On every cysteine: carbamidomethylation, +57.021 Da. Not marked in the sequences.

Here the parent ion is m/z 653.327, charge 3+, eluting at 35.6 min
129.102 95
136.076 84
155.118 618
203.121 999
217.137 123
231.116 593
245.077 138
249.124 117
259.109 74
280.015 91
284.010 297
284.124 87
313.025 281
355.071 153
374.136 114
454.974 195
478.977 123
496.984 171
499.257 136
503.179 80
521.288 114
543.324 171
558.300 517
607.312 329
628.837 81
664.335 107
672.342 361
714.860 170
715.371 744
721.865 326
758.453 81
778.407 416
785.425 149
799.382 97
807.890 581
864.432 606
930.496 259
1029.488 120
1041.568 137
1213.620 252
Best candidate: VMLGETNPADSKPGTIRGD (strong, 90%)
Calculated monoisotopic mass: 1956.9575 Da; Intensity explained: 47%; Bond coverage: 7 of 18
Ion assignments: {"y7": 715.371, "y9": 930.496, "y12": 1213.620, "y12^2": 607.312, "y13^2": 664.335, "y14^2": 714.860, "y16^2": 807.890, "y17^2": 864.432, "b2": 231.116, "y16-NH3^2": 799.382, "a2": 203.121, "int. PAD": 284.124}

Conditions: Source species: Homo sapiens. Fragmentation technique: HCD.